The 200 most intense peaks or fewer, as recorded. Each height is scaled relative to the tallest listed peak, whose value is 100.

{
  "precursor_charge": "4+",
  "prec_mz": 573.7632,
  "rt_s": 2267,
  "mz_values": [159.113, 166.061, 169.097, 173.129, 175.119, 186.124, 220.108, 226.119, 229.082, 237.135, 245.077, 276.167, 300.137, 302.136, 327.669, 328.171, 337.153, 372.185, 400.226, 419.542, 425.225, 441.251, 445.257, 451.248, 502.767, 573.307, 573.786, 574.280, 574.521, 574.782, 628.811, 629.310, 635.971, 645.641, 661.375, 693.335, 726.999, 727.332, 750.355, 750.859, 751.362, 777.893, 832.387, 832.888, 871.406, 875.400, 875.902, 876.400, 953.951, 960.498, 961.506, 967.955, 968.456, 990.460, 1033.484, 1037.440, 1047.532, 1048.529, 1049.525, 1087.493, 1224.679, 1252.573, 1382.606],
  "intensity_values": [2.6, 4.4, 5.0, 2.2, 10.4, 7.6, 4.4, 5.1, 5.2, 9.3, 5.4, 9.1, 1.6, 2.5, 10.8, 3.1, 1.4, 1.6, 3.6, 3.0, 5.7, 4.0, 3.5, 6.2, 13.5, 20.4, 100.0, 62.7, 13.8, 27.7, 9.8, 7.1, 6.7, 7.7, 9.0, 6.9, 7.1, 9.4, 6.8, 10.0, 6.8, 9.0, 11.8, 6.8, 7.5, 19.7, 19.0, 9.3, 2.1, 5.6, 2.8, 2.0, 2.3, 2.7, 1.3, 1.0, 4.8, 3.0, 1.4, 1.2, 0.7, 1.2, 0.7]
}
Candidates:
  [+42.0106]-ADEGKSYNEHDDRVSFPQR | confident, 99%
Modifications: acetylation on the N-terminus
Chemical formula: C96H142N30O36
Calculated monoisotopic mass: 2291.0203 Da
Mass error: +1.5 ppm
Cleavages seen: 11 of 18
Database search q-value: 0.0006
Protein: Nuclear RNA export factor 1 (Nxf1, Q99JX7)
Position in protein: 2-20
Precursor neutral mass: 2291.024 Da
Stretches of unproven order: G4-K5, S6-Y7, H10-D11, R13-F16, P17-Q18
Interpreted peaks: 175.119 = y1 | 229.082 = b2 | 400.226 = y3 | 419.542 = y10³⁺ | 445.257 = y7²⁺ | 502.767 = y8²⁺ | 628.811 = y10²⁺ | 629.310 = y10²⁺ 13C | 645.641 = y16³⁺ | 693.335 = y11²⁺ | 726.999 = y18³⁺ | 727.332 = y18³⁺ 13C | 750.355 = y12²⁺ | 750.859 = y12²⁺ 13C | 751.362 = y12²⁺ 13C2 | 875.400 = y14²⁺ | 875.902 = y14²⁺ 13C | 876.400 = y14²⁺ 13C2 | 967.955 = y16²⁺ | 968.456 = y16²⁺ 13C

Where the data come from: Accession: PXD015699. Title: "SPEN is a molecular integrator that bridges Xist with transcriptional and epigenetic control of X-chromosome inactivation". Organism of origin: Mus musculus. Sample conditions: material: nuclear extract; extract: GFP-trap immunoprecipitate. Proteolytic enzyme: trypsin. The spectra come from Q Exactive HF-X, and fragmentation was by HCD.